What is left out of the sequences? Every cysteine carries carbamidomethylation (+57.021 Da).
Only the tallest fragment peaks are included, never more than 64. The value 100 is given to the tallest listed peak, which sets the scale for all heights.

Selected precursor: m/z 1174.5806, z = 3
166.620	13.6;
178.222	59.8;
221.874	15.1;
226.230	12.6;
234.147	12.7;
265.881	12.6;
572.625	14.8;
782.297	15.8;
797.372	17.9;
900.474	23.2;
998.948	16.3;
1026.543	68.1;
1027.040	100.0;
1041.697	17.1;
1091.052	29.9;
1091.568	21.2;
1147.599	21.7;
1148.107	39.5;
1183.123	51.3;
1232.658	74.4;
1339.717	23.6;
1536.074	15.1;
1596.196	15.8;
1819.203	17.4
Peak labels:
- 1026.543: y18(2+)
- 1147.599: y20(2+) +IE
- 1183.123: y21(2+) +A
- 1232.658: y22(2+) +V
- 1027.040: y18(2+) iso1
- 1148.107: y20(2+) iso1
Sequence: EQWDDGNNVVAIEPGVVIGYDRNTYTNTLLR (prob. 0.60) or another sequence or form (prob. 0.40)
Neutral mass: 3520.720 Da

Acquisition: Digested with trypsin. Fragment spectra were generated by HCD and measured on Orbitrap Fusion Lumos.